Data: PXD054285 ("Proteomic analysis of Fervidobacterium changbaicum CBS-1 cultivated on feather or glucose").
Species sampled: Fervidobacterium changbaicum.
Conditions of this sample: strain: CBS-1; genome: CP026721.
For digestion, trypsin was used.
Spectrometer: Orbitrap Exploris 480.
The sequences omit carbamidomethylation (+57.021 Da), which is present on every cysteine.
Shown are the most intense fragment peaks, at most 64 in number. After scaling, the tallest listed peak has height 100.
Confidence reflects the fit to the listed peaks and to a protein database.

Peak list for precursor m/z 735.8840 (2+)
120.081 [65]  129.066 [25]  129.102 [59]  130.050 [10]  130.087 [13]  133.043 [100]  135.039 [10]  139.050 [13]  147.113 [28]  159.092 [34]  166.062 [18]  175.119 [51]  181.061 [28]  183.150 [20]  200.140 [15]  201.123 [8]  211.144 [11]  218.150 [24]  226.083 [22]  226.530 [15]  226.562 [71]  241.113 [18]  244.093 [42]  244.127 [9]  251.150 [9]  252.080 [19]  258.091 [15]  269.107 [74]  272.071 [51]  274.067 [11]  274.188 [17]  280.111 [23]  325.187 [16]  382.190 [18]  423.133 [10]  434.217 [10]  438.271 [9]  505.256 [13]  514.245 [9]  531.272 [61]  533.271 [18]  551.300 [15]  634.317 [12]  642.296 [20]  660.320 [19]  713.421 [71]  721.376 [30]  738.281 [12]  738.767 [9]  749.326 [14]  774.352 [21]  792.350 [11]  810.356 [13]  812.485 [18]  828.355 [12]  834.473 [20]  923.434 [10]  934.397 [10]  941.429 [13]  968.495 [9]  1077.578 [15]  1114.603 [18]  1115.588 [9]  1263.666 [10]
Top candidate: ENIGNMVPLNIEK
Confidence: highly likely
Mods: none | Formula: C63H107N17O21S | Explained intensity: 19% | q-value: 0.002 | Source protein: ABC transporter substrate-binding protein (CBS1_02065, A0ABX5QQP1) | Protein positions: 80-92 | Protein's organism: Fervidobacterium changbaicum | Peptide ends: one end was not made by the enzyme
Peak assignments: 129.102 = y1-H2O | 130.087 = y1-NH3 | 147.113 = y1 | 226.083 = b2-H2O | 244.093 = b2 | 713.421 = y6 | 812.485 = y7 | 968.495 = b9 | 1114.603 = y10